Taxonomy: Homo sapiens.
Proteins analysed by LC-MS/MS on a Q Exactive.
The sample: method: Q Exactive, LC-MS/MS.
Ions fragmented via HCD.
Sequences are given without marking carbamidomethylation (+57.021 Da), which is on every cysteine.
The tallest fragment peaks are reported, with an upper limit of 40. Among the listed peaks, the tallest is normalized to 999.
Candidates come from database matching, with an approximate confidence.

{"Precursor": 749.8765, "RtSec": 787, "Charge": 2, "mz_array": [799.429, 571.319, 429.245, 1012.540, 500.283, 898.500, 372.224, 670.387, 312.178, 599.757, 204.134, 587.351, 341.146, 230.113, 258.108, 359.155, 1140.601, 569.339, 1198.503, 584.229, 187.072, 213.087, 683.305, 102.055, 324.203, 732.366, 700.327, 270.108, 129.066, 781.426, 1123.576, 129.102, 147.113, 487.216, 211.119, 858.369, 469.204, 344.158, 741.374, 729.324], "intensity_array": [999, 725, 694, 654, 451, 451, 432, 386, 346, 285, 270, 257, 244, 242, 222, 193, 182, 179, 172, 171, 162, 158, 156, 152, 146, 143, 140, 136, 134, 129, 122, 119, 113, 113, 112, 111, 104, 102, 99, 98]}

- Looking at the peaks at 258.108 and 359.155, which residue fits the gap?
  Gap: 101.047 | Match: threonine (T) | Residue mass: 101.048

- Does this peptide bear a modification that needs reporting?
  None to report.

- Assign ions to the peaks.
  147.11 -> y1, 204.13 -> y2, 372.22 -> y4, 429.25 -> y5, 500.28 -> y6, 571.32 -> y7, 670.39 -> y8, 799.43 -> y9, 898.50 -> y10, 1012.54 -> y11, 1140.60 -> y12, 129.07 -> b2, 258.11 -> b3, 359.16 -> b4, 487.22 -> b5, 700.33 -> b7, 129.10 -> y1-H2O, 781.43 -> y9-H2O, 1123.58 -> y12-NH3, 341.15 -> b4-H2O, 469.20 -> b5-H2O, 584.23 -> b6-NH3, 683.31 -> b7-NH3, 230.11 -> a3, 187.07 -> internal GE, 344.16 -> internal TQN, 102.06 -> E immonium

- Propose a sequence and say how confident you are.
  AGETQNVEVAAGPAGK
ID confidence: 99%